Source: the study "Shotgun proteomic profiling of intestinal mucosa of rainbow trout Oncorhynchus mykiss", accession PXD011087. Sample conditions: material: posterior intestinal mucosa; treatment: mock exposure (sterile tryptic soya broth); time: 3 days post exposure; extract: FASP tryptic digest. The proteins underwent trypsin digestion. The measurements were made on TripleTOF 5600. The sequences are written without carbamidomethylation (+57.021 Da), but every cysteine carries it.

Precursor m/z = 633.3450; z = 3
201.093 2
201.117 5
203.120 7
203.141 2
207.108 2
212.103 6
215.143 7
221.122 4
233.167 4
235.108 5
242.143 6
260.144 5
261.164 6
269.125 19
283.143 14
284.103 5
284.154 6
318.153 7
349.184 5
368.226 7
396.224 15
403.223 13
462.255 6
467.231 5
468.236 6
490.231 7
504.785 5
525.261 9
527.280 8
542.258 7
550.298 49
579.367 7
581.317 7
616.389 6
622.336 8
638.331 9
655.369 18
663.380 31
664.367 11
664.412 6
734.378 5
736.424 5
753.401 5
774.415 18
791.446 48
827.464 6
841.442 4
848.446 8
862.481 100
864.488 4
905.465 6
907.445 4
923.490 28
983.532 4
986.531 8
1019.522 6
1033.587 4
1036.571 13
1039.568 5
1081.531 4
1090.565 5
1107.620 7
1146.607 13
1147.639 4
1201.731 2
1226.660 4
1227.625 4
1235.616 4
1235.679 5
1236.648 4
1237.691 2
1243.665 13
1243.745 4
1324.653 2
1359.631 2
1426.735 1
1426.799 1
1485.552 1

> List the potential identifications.
KMPANIPNGIAQLFLDR, probability 99%

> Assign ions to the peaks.
862.481 is y7+, 550.298 is y4+, 791.446 is y6+, 663.380 is y5+, 923.490 is b9+, 269.125 is int. PNG, 655.369 is b6+, 774.415 is y6-NH3+, 396.224 is y6++, 283.143 is int. PAN, 1146.607 is y10+, 1243.665 is y11+, 403.223 is y3+, 1036.571 is b10+, 638.331 is b6-NH3+, 622.336 is y11++, 848.446 is b8-H2O+, 1019.522 is b10-NH3+, 212.103 is int. PN, 905.465 is b9-H2O+, 1235.679 is b12+, 1090.565 is b11-NH3+, 260.144 is b2+, 1226.660 is y11-NH3+

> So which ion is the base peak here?
m/z 862.481 is y7+: the last 7 residues (AQLFLDR), charge 1+.

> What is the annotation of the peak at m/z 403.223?
m/z 403.223, ion y3+, the last 3 residues (LDR), charge 1+.